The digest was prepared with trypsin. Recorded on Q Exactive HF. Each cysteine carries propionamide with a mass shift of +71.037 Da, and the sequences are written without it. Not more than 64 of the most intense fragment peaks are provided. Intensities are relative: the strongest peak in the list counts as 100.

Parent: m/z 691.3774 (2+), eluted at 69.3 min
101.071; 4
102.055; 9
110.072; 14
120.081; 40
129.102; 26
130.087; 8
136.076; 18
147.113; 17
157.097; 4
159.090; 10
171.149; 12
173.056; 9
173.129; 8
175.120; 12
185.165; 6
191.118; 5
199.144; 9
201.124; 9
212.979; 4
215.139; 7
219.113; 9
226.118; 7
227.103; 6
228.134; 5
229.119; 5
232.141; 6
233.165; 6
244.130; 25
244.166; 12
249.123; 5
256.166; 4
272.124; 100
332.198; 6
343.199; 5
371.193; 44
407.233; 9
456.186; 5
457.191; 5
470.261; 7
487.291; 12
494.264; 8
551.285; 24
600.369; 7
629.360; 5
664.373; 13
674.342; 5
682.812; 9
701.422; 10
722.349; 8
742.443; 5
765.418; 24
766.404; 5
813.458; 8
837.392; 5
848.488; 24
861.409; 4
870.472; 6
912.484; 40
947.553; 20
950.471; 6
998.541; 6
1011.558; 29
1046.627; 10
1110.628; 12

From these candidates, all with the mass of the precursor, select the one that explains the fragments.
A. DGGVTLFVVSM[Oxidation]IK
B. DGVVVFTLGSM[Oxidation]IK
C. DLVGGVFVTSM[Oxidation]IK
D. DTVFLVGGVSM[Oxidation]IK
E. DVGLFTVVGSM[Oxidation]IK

DGVVVFTLGSM[Oxidation]IK, listed as B.

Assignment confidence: probable
Peak identities: b3 at 272.12; b4 at 371.19; y8 at 912.48; imm F at 120.08; y9 at 1011.56; y1-H2O at 129.10; a3 at 244.13; y8-CH4SO at 848.49; y5 at 551.29; y7 at 765.42; y9-CH4SO at 947.55; y1 at 147.11; y6 at 664.37; y10 at 1110.63; y5-CH4SO at 487.29; internal VV-CO at 171.15; y7-CH4SO at 701.42; y10-CH4SO at 1046.63; internal VV at 199.14; y3 at 407.23; b2 at 173.06; y1-NH3 at 130.09; b8-H2O at 813.46; y4 at 494.26; b5 at 470.26; internal TL at 215.14; y6-CH4SO at 600.37; b9-H2O at 870.47; internal FT at 249.12; a4 at 343.20; internal GV at 157.10; internal GVV at 256.17